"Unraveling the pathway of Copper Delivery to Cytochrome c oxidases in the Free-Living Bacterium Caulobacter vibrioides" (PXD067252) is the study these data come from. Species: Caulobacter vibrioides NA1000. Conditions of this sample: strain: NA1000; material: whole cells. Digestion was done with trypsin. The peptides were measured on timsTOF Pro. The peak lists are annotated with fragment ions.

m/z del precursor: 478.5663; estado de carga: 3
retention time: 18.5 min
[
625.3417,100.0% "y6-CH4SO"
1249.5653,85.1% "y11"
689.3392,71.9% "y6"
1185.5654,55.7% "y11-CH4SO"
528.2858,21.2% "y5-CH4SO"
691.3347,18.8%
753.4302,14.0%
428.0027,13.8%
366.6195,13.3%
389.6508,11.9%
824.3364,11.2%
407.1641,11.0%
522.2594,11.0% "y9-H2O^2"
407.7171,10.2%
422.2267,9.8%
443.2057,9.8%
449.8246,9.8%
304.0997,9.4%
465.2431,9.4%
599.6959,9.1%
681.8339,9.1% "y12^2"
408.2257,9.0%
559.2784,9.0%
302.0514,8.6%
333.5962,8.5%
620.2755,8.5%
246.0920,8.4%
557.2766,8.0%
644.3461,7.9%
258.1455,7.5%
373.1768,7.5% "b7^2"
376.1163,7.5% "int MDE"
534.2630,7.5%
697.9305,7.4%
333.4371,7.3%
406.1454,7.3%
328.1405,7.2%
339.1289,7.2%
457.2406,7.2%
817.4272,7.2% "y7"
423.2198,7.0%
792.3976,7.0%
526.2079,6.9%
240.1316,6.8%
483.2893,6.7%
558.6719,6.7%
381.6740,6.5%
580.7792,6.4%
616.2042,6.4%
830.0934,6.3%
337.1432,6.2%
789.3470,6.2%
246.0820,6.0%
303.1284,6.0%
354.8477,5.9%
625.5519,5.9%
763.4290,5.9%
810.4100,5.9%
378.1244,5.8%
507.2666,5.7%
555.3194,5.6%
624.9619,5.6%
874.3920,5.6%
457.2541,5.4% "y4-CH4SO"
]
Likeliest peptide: AIGMDEKPAQAM(ox)R, probability 85%
Theoretical neutral mass: 1432.6803 Da
Error: -2.2 ppm
Share of listed intensity explained: 47%
Cleavages seen: 4 of 12
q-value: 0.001
Source protein: Phosphate acyltransferase (plsX, Q9A8I5)
Organism: Caulobacter vibrioides
Order taken from the database: G3-E6, P8-R13